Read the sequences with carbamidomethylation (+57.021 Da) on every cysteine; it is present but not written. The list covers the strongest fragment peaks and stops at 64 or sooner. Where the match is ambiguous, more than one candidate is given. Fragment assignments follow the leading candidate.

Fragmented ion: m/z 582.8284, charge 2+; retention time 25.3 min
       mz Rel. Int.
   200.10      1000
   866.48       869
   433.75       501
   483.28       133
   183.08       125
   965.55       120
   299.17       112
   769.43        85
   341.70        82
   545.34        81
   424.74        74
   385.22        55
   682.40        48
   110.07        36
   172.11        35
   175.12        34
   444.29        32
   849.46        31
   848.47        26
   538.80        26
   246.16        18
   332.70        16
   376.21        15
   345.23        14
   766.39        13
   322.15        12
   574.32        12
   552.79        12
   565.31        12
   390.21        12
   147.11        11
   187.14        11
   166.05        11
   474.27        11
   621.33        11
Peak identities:
110.07: imm H
172.11: a2
175.12: y1
183.08: b2-NH3
200.10: b2
246.16: y2
299.17: b3
322.15: PSH internal
332.70: y6-H2O++
341.70: y6++
345.23: y3
376.21: y7-H2O++
385.22: y7++
424.74: y8-H2O++
433.75: y8++
444.29: y4
474.27: y9-H2O++
483.28: y9++
538.80: y10-NH3++
545.34: y5
621.33: PSHTVV internal
682.40: y6
769.43: y7
848.47: y8-H2O
849.46: y8-NH3
866.48: y8
965.55: y9
Assignment: AQVPSHTVVAR
Match probability: 0.99
Modified residues: none | Chemical formula: C50H85N17O15 | Theoretical neutral mass: 1163.6411 Da | Explained intensity: 97% | Bonds covered: 9 of 10 | Protein: Serotransferrin (TF, P02787) | Protein positions: 263-273 | Taxon: Homo sapiens | Observed mass: 1163.642 Da

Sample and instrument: The material is from Homo sapiens. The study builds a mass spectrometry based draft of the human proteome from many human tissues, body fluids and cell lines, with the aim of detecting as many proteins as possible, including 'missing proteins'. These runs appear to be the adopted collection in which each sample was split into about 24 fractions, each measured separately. Fragmentation technique: HCD.